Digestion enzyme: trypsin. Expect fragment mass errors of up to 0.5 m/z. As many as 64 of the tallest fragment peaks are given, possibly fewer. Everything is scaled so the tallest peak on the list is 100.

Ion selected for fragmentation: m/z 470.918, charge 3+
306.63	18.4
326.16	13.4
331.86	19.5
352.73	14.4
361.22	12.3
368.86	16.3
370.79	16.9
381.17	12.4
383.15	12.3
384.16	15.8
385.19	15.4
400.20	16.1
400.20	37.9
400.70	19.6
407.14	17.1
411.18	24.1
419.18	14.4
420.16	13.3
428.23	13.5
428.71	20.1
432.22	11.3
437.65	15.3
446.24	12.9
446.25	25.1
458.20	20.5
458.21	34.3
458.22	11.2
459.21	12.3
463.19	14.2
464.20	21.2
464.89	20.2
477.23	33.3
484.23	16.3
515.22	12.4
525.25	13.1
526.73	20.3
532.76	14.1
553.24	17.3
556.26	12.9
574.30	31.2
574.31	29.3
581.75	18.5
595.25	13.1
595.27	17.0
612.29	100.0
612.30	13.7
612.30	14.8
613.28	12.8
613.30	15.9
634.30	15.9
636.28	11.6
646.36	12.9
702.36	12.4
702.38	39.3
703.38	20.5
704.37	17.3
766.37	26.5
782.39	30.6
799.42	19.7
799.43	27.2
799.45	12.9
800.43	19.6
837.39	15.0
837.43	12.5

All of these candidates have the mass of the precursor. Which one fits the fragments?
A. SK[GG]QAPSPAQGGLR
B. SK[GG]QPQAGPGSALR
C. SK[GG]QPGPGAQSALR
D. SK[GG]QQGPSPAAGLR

Best fit: C
Count the b and y ions that match: 2 for A, 5 for B, 15 for C and 5 for D.

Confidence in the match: very high, 99%
What each peak is: y(8)++ (400.20) | b(8)++ (419.18) | y(4)-H2O (428.23) | y(9)++ (428.71) | y(4) (446.25) | b(3) (458.21) | y(10)++ (477.23) | b(10)++ (526.73) | y(5)-H2O (556.26) | y(5) (574.30) | b(5)-NH3 (595.27) | b(5) (612.29) | y(7) (702.38) | y(7) isotope (703.38) | b(7) (766.37) | y(8) (799.43) | b(8) (837.39)